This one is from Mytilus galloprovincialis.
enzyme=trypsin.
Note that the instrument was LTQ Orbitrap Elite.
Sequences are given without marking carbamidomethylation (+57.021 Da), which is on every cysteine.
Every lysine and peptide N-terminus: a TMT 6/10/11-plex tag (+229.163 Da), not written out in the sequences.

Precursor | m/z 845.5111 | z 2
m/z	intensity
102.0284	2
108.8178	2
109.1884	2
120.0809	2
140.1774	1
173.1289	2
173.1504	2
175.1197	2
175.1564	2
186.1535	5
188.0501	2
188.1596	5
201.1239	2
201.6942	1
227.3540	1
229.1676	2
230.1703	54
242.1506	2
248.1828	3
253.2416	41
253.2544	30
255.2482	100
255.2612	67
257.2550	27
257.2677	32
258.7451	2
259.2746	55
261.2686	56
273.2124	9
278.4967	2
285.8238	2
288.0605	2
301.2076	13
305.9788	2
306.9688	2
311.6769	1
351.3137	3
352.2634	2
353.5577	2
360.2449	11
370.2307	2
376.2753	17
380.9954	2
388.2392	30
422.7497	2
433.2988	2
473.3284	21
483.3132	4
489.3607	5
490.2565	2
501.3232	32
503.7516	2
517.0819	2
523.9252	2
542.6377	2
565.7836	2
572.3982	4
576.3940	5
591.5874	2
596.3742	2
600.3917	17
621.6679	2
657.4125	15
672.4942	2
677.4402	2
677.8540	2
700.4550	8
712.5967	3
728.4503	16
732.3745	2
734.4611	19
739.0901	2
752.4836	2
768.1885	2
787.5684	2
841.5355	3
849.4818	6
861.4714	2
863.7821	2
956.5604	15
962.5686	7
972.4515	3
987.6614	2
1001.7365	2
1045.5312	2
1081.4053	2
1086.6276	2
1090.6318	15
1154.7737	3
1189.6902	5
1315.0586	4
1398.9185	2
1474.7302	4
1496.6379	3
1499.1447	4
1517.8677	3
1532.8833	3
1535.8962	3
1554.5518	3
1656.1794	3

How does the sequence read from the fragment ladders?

Precursor at m/z 845.5111 and 2+, hence neutral mass 1689.008 Da.

Start at 19.018 (water plus a proton) and follow the y series from the C-terminus:
y1 376.2753: +357.2575 = K(+229.16)
y2 489.3607: +113.0854 = L/I
y3 576.3940: +87.0333 = S
y4 677.4402: +101.0462 = T
y5 734.4611: +57.0209 = G
y6 849.4818: +115.0207 = D
y7 962.5686: +113.0868 = L/I
y? 1090.6318: +128.0632 = a gap (could be Q, or A + G, in either order)
y? 1189.6902: +99.0584 = V
Last y -> MH+ (whole peptide): 500.32 = unidentified residues

Reading from the N-terminal end, the b series starts at a proton (1.007):
b1 301.2076: +300.2003 = A with the terminal +229.16
b2 388.2392: +87.0316 = S
b3 501.3232: +113.0840 = L/I
b4 600.3917: +99.0685 = V
b5 657.4125: +57.0208 = G
b6 728.4503: +71.0378 = A
b7 841.5355: +113.0852 = L/I
b8 956.5604: +115.0249 = D

Record: peptide ASLVGALDGTSLK, matched; mass 1689.008 Da, calculated. Note that the steps do not separate L from I.

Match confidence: secure
Fragment matches: 230.1703 = whole tag, 242.1506 = int GAL, 273.2124 = a1, 301.2076 = b1, 360.2449 = a2, 370.2307 = b2-H2O, 376.2753 = y1, 388.2392 = b2, 473.3284 = a3, 483.3132 = b3-H2O, 489.3607 = y2, 501.3232 = b3, 572.3982 = a4, 576.3940 = y3, 600.3917 = b4, 657.4125 = b5, 677.4402 = y4, 700.4550 = a6, 728.4503 = b6, 734.4611 = y5, 841.5355 = b7, 849.4818 = y6, 956.5604 = b8, 962.5686 = y7, 1090.6318 = y9, 1189.6902 = y10